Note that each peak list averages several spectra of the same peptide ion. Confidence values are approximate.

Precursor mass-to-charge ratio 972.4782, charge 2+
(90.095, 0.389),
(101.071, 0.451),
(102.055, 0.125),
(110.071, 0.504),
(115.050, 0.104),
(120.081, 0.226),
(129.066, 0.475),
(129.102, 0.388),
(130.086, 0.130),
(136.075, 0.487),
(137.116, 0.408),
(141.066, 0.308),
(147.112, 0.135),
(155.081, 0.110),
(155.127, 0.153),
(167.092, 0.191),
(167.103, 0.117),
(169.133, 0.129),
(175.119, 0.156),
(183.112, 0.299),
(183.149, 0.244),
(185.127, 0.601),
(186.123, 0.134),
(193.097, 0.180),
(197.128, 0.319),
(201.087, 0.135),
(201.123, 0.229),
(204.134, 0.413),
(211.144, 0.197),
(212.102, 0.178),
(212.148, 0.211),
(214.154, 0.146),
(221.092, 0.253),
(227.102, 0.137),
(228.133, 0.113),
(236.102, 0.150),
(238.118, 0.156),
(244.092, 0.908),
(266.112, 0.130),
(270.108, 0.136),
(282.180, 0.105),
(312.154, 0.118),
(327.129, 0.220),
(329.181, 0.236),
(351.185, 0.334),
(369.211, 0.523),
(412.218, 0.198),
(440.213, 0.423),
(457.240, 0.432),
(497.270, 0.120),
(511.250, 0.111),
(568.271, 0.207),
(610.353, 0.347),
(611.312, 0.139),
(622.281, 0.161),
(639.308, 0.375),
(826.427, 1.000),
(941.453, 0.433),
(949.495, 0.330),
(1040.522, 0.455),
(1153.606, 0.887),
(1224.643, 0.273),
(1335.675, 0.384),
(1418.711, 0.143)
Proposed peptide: GADLM(cam)QALVDSELQPSR(cam), about even
Identified fragments:
m/z 244.092: b3
m/z 129.066: b2
m/z 101.071: a2
m/z 102.055: immonium E

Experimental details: The sample was sourced from Escherichia coli. Ions fragmented via HCD.